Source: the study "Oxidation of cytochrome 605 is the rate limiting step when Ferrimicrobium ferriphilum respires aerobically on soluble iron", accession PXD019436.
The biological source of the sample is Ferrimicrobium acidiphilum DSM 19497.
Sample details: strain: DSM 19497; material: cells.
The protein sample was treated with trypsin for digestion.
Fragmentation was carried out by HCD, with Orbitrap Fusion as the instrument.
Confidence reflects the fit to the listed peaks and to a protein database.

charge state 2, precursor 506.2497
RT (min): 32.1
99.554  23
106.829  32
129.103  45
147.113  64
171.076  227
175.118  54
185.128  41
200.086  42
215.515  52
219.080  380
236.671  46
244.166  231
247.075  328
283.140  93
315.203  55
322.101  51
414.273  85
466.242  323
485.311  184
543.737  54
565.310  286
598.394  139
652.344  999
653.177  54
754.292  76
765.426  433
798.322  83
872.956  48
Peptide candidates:
1) DMISVGSFR	99%
Mods: none | Formula: C43H70N12O14S | Calculated monoisotopic mass: 1010.4855 Da | Matched intensity: 62% | Measured neutral mass: 1010.485 Da | Peptide ends: one end was not made by the enzyme
Fragment ions:
99.554  23 (?)
106.829  32 (?)
129.103  45 (?)
147.113  64 (?)
171.076  227 (?)
175.118  54 (y1+)
185.128  41 (?)
200.086  42 (?)
215.515  52 (?)
219.080  380 (a2+)
236.671  46 (?)
244.166  231 (?)
247.075  328 (b2+)
283.140  93 (?)
315.203  55 (?)
322.101  51 (?)
414.273  85 (?)
466.242  323 (y4+)
485.311  184 (?)
543.737  54 (?)
565.310  286 (y5+)
598.394  139 (?)
652.344  999 (y6+)
653.177  54 (?)
754.292  76 (?)
765.426  433 (y7+)
798.322  83 (?)
872.956  48 (?)